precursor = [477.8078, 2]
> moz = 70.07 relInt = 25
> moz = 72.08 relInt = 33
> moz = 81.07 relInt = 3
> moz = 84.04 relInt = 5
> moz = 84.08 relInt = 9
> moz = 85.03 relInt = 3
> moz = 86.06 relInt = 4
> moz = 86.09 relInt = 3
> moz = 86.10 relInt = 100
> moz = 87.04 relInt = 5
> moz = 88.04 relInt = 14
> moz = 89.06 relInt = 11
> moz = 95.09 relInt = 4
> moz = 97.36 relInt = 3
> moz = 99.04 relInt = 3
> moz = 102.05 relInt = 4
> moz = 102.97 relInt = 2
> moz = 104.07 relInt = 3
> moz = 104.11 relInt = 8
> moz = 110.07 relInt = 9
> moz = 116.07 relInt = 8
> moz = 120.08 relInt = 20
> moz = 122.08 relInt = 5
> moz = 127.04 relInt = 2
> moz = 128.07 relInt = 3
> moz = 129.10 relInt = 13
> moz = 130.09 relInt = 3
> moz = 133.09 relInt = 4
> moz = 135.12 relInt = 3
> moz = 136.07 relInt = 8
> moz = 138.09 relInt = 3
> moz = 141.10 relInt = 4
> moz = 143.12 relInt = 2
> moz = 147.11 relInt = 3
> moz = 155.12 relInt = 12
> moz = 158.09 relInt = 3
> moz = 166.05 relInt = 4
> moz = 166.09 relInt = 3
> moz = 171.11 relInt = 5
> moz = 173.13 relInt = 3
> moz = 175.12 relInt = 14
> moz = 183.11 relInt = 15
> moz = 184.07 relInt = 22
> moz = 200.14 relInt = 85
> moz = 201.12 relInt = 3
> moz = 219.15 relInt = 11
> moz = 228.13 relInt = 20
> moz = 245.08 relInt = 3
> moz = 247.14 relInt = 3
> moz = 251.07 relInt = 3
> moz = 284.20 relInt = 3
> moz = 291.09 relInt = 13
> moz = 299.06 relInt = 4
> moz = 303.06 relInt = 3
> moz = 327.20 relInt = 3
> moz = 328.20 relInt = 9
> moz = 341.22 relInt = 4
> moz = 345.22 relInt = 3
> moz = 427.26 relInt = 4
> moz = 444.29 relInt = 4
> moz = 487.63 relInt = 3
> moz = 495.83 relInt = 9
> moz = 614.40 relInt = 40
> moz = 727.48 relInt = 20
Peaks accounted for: 72.08 is imm V, 86.10 is imm L/I, 143.12 is internal IG-CO, 158.09 is y(1)-NH3, 171.11 is internal IG, 175.12 is y(1), 200.14 is a(2), 228.13 is b(2), 284.20 is internal LIG, 327.20 is internal GLVG, 328.20 is y(3)-NH3, 341.22 is b(3), 345.22 is y(3), 427.26 is y(4)-NH3, 444.29 is y(4), 614.40 is y(6), 727.48 is y(7)
Leading candidate: NLIGLVGLR [95%]
Modifications: none
Molecular formula: C43H79N13O11
Bond coverage: 5 of 8
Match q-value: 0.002
Neutral mass: 953.601 Da
Termini: one end was not made by the enzyme
Order not shown by the fragments: N1-L2, G4-L5, G7-L8

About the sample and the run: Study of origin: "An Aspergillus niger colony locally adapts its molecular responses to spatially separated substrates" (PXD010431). Organism of origin: Aspergillus niger. Conditions of this sample: extract: tryptic peptides. Proteins were proteolysed with trypsin. The instrument in this experiment was Q Exactive.